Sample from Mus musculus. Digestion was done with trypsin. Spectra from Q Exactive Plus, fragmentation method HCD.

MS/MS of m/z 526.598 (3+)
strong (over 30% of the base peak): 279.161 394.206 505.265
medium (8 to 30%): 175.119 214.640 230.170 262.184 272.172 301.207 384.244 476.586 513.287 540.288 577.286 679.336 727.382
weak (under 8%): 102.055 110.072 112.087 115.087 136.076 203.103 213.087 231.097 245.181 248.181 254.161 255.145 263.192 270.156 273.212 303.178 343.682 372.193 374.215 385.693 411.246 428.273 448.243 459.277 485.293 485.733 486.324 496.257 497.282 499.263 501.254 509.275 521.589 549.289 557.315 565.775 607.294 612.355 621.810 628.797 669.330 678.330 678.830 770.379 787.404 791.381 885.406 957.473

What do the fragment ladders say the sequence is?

The precursor m/z of 526.598 at charge 3+ translates to a neutral mass of 1576.772 Da.

The y ladder begins at 19.018 (water plus a proton) and is read from the C-terminus:
y1 175.119: +156.101 = R
y2 272.172: +97.053 = P
y3 428.273: +156.101 = R
y4 557.315: +129.042 = E
y6 787.404: +230.089 = possibly E + T, or M + V (order not shown)
From: last y ion; to: whole peptide (MH+); difference: 790.38 = a gap (residues unknown)

b ladder as read from the N-terminus, with a proton (1.007) as the base:
b1 301.207: +300.200 = A with the terminal +229.16
b2 448.243: +147.036 = M(+15.99)
b3 577.286: +129.043 = E
b5 791.381: +214.095 = possibly D + V (order not shown)

What the steps support is [TMT6plex]-AM[Oxidation]E[gap 214.095][gap 230.089]ERPR; they leave the rest open.

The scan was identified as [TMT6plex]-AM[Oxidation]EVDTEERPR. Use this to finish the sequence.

VD weighs 214.095, for the gap of 214.095.
TE weighs 230.090, for the gap of 230.089.
Calculated mass 1576.772 Da; observed 1576.772 Da.

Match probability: 0.99
Matched peaks:
imm. E 102.055
imm. R-NH3 112.087
y1 175.119
int. TE-CO 203.103
int. TE-H2O 213.087
y3++ 214.640
whole tag 230.170
int. TE 231.097
y2-H2O 254.161
y2-NH3 255.145
y4-H2O++ 270.156
y2 272.172
a1 273.212
y4++ 279.161
b1 301.207
y5++ 343.682
b2-CH4SO 384.244
y6-NH3++ 385.693
y6++ 394.206
y3-NH3 411.246
y3 428.273
b2 448.243
y8++ 501.254
precursor-CH4SO+++ 505.265
b3-CH4SO 513.287
y4-NH3 540.288
a3 549.289
y4 557.315
y9++ 565.775
b3 577.286
b4-CH4SO 612.355
y5-NH3 669.330
b5-CH4SO 727.382
y6-NH3 770.379
y6 787.404
b5 791.381
y7-NH3 885.406
b7-CH4SO 957.473